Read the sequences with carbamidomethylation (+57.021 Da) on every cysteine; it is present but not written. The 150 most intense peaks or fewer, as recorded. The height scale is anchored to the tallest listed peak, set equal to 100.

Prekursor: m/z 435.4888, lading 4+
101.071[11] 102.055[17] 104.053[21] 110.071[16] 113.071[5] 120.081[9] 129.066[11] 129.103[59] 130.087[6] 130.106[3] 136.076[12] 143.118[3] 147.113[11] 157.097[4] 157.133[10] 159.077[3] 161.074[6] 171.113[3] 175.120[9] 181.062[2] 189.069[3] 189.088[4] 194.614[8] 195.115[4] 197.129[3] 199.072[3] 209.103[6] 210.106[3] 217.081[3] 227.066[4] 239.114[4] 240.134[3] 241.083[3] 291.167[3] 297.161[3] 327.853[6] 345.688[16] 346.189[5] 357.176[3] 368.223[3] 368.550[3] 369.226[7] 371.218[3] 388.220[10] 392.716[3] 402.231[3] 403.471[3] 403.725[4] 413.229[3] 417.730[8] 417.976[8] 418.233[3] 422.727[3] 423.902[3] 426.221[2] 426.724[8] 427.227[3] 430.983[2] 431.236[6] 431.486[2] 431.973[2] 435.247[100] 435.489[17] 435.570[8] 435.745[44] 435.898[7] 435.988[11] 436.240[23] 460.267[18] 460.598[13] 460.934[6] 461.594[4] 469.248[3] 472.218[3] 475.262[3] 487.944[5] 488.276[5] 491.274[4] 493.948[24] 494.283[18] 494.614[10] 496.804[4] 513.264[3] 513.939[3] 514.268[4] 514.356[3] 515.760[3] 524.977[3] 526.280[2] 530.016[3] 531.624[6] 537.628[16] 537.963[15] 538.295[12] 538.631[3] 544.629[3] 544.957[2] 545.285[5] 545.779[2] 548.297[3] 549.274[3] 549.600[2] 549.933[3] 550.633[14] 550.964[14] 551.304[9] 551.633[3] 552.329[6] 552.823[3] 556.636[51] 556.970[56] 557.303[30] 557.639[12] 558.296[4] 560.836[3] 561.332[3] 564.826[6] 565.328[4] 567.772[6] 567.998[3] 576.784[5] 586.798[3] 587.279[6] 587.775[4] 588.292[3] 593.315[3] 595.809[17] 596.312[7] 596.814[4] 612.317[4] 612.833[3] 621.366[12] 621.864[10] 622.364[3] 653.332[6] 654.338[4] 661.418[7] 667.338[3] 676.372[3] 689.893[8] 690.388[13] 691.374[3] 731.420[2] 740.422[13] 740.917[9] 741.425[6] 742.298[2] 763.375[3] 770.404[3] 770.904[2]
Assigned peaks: 147.113 (y1 +K), 291.167 (y3 +GS), 388.220 (y4 +P), 194.614 (y4++), 564.826 (y10++), 621.366 (y11++ +I), 689.893 (y12++ +H), 460.267 (y12+++), 740.422 (y13++ +T), 493.948 (y13+++), 537.628 (y14+++ +M), 403.471 (y14++++), 556.636 (y15+++ +G), 417.730 (y15++++), 129.066 (b2 +AG), 612.317 (b11++), 129.103 (y1-H2O), 130.087 (y1-NH3), 731.420 (y13-H2O++), 101.071 (a2), 430.983 (p-H2O++++), 431.236 (p-NH3++++), 435.489 (p++++), 102.055 (imm E), 104.053 (imm M), 110.071 (imm H), 130.106 (y1-H2O isotope), 195.115 (y4++ isotope), 403.725 (y14++++ isotope), 431.486 (p-NH3++++ isotope), 460.598 (y12+++ isotope), 460.934 (y12+++ 2nd isotope), 494.283 (y13+++ isotope), 494.614 (y13+++ 2nd isotope), 537.963 (y14+++ isotope), 538.295 (y14+++ 2nd isotope), 538.631 (y14+++ 3rd isotope), 556.970 (y15+++ isotope), 557.303 (y15+++ 2nd isotope), 557.639 (y15+++ 3rd isotope), 565.328 (y10++ isotope), 621.864 (y11++ isotope), 622.364 (y11++ 2nd isotope), 690.388 (y12++ isotope), 740.917 (y13++ isotope)
Possible sequences:
- AGMTHIVREVEKPGSK | near certain
Modifications: none
Formula: C74H127N23O23S
Calculated monoisotopic mass: 1737.9196 Da
Matched intensity: 48%
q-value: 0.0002
Precursor neutral mass: 1737.926 Da
Order taken from the database: V7-E11, G14-S15

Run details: Sample conditions: material: tempeh; extract: SDS lysate, S-Trap tryptic peptides. Protease used: trypsin. Spectra were acquired by HCD fragmentation; the instrument was Orbitrap Exploris 480.